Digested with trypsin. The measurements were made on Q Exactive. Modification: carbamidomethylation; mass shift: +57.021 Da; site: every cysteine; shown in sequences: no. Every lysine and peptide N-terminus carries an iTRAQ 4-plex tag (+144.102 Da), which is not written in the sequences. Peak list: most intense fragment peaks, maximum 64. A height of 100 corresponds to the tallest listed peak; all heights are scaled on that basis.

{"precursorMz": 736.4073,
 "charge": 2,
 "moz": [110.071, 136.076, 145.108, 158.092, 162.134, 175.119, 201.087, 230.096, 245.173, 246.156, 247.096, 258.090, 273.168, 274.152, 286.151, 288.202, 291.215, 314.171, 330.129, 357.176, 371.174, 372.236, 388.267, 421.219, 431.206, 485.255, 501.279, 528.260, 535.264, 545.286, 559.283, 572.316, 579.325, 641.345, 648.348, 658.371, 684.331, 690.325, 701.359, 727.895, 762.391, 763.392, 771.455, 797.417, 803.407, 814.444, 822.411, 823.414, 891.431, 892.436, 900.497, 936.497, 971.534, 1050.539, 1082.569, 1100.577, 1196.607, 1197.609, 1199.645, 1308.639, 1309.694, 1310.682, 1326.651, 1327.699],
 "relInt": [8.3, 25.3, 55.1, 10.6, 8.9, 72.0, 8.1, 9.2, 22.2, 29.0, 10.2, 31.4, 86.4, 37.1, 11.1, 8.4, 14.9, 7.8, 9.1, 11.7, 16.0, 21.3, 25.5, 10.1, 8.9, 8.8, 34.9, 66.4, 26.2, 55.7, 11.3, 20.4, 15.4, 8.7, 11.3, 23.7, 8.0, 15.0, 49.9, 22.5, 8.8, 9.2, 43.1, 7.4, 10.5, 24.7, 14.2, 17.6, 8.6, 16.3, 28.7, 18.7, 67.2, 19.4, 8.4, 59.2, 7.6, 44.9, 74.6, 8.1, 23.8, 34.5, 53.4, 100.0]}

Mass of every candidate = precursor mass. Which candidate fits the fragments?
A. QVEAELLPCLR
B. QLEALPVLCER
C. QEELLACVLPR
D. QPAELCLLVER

Choose A, QVEAELLPCLR. Match counts for b and y ions: 15 for A, 3 for B, 3 for C and 3 for D.

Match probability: 99%
What each peak is: cleaved tag = 145.108, y1-17 = 158.092, y1 = 175.119, internal EA = 201.087, internal PC-28 = 230.096, a1 = 245.173, internal PC = 258.090, b1 = 273.168, y2 = 288.202, internal AEL = 314.171, internal EAE = 330.129, internal LPC = 371.174, b2 = 372.236, y3-17 = 431.206, b3 = 501.279, y4-17 = 528.260, y4 = 545.286, b4 = 572.316, y5-17 = 641.345, y5 = 658.371, b5-17 = 684.331, b5 = 701.359, p-17(2+) = 727.895, y6 = 771.455, b6-17 = 797.417, b6 = 814.444, y7 = 900.497, y8 = 971.534, y9-18 = 1082.569, y9 = 1100.577, y10 = 1199.645